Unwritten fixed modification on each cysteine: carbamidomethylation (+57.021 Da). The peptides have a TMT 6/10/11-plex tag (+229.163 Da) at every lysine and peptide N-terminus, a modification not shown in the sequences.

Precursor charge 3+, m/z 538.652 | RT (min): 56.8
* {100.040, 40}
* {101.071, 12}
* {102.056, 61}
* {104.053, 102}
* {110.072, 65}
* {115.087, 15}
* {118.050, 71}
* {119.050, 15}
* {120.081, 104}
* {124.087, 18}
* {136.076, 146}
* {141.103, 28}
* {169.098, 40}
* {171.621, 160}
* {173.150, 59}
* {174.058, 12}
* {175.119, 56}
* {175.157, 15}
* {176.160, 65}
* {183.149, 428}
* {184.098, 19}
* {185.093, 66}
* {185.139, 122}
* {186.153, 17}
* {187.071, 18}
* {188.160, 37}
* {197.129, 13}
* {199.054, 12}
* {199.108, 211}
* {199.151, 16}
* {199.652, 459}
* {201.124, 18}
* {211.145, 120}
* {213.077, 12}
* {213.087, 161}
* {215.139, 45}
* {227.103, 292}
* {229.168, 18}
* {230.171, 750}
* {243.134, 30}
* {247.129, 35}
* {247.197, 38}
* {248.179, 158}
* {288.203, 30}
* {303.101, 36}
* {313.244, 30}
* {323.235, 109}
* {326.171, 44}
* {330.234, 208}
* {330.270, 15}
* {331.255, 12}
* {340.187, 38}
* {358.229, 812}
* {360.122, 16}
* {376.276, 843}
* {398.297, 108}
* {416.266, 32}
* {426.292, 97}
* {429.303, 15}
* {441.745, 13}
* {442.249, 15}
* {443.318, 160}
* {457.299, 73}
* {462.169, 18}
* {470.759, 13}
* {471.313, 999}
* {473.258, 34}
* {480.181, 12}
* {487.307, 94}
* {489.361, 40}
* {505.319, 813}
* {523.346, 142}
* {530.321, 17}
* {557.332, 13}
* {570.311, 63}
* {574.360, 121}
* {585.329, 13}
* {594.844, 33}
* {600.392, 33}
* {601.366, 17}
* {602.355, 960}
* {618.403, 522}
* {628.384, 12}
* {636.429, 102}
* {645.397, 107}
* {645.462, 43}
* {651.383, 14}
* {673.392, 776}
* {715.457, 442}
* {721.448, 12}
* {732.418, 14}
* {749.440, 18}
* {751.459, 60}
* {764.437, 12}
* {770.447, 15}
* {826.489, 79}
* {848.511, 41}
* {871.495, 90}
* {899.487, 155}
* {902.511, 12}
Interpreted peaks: 376.28 = y1 +K; 505.32 = y2 +E; 618.40 = y3 +L; 715.46 = y4 +P; 358.23 = b1 +Q; 471.31 = b2 +L; 602.36 = b3 +M; 673.39 = b4 +A; 770.45 = b5 +P; 899.49 = b6 +E; 487.31 = y2-H2O; 600.39 = y3-H2O; 826.49 = y5-H2O; 585.33 = b3-NH3; 330.23 = a1; 443.32 = a2; 574.36 = a3; 645.40 = a4; 871.50 = a6; 141.10 = AP-CO internal; 169.10 = AP internal; 183.15 = PL-CO internal; 199.11 = PE-CO internal; 211.15 = PL internal; 215.14 = LE-CO internal; 227.10 = PE internal; 243.13 = LE internal; 340.19 = EPL internal; 101.07 = Q immonium; 102.06 = E immonium; 104.05 = M immonium; 230.17 = whole tag
Peptide call: QLMAPEPLEK (very high)
Matched intensity: 73%
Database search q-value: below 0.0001

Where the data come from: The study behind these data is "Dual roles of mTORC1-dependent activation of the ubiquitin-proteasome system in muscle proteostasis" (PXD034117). The origin of the sample is Mus musculus. Experimental condition: material: skeletal muscle. Proteolysis was carried out with trypsin. MS/MS acquired on Q Exactive HF.